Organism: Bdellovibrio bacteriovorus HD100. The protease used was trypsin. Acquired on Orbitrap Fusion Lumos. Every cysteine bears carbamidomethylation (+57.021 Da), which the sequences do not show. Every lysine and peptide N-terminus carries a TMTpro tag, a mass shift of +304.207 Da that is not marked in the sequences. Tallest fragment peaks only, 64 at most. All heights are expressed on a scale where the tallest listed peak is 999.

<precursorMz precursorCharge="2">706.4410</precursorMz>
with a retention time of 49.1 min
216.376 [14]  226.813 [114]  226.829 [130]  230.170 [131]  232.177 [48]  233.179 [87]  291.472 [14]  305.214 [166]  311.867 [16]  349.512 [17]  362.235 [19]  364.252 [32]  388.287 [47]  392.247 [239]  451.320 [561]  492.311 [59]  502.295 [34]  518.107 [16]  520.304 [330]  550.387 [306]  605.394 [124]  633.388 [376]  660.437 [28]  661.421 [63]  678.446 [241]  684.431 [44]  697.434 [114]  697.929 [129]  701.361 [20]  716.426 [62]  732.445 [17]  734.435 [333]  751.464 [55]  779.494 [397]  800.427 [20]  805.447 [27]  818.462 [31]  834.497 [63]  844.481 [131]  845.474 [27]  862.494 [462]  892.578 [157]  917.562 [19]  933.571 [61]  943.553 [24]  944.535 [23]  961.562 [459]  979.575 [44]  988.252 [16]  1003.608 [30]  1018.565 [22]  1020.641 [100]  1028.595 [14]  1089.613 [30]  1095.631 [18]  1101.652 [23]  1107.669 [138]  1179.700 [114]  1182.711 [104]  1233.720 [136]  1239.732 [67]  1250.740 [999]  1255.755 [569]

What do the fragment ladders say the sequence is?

The precursor sits at m/z 706.4410 with charge 2+, so the neutral mass is 1410.867 Da.

Series: y; read from: C-terminus; start: water plus a proton (19.018):
y1 451.320: +432.302 = K(+304.21)
y2 550.387: +99.067 = V
y3 678.446: +128.059 = Q
y4 779.494: +101.048 = T
y5 892.578: +113.084 = L/I
y6 1020.641: +128.063 = Q
MH+ minus the last y ion: 391.23 = S with the terminal +304.21

Take a proton (1.007) as the start and read the b series from the N-terminus:
b1 392.247: +391.240 = S with the terminal +304.21
b2 520.304: +128.057 = Q
b3 633.388: +113.084 = L/I
b4 734.435: +101.047 = T
b5 862.494: +128.059 = Q
b6 961.562: +99.068 = V
From the last b ion up to MH+ less water: 432.30 = K(+304.21)

The peptide matched here is SQLTQVK; its mass is calculated as 1410.869 Da. The ladders do not distinguish L from I.

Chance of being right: 98%
Annotated peaks: 451.320 = y(1); 550.387 = y(2); 678.446 = y(3); 779.494 = y(4); 892.578 = y(5); 1020.641 = y(6); 392.247 = b(1); 520.304 = b(2); 633.388 = b(3); 734.435 = b(4); 862.494 = b(5); 961.562 = b(6); 660.437 = y(3)-H2O; 661.421 = y(3)-NH3; 1003.608 = y(6)-NH3; 502.295 = b(2)-H2O; 716.426 = b(4)-H2O; 844.481 = b(5)-H2O; 845.474 = b(5)-NH3; 943.553 = b(6)-H2O; 944.535 = b(6)-NH3; 364.252 = a(1); 492.311 = a(2); 605.394 = a(3); 834.497 = a(5); 933.571 = a(6); 697.434 = p-H2O 2+; 697.929 = p-NH3 2+; 305.214 = intact tag